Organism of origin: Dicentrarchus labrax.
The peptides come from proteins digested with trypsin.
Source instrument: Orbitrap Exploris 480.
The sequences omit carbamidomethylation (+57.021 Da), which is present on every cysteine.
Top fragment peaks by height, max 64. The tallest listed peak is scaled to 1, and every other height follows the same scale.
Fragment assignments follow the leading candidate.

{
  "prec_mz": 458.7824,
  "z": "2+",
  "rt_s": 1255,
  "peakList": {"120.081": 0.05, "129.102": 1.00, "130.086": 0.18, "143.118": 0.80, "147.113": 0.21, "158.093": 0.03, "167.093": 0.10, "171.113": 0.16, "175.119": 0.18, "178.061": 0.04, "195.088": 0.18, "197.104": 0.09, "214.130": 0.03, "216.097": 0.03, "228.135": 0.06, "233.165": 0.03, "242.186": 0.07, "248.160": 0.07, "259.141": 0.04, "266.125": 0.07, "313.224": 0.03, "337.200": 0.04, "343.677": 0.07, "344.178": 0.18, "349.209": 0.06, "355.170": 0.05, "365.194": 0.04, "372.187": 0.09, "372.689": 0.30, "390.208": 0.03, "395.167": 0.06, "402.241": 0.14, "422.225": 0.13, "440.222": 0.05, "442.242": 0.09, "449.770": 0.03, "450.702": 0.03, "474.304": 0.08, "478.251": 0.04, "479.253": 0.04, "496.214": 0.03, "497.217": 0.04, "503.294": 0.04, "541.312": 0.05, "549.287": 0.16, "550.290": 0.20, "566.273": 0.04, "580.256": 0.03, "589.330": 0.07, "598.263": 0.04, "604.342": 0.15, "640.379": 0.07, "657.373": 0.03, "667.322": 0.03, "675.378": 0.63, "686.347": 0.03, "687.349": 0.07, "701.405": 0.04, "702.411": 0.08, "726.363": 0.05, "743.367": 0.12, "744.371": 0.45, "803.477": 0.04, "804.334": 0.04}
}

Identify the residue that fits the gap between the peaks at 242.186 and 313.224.
Subtraction gives 71.038, which matches the residue mass of alanine (A) (71.037).

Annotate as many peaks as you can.
| m/z | ion |
|---|---|
| 175.119 | y1 +R |
| 390.208 | y3 +SQ |
| 503.294 | y4 +L |
| 604.342 | y5 +T |
| 675.378 | y6 +A |
| 803.477 | y7 +K |
| 402.241 | y7++ |
| 242.186 | b2 +LK |
| 313.224 | b3 +A |
| 158.093 | y1-NH3 |
| 657.373 | y6-H2O |

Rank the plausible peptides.
LKATLSQR (99%)

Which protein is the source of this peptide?
Apolipoprotein A-I (LOC127362115, A0A8P4GDQ8), residues 62 to 69.

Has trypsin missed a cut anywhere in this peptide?
1, on the C-terminal side of K2.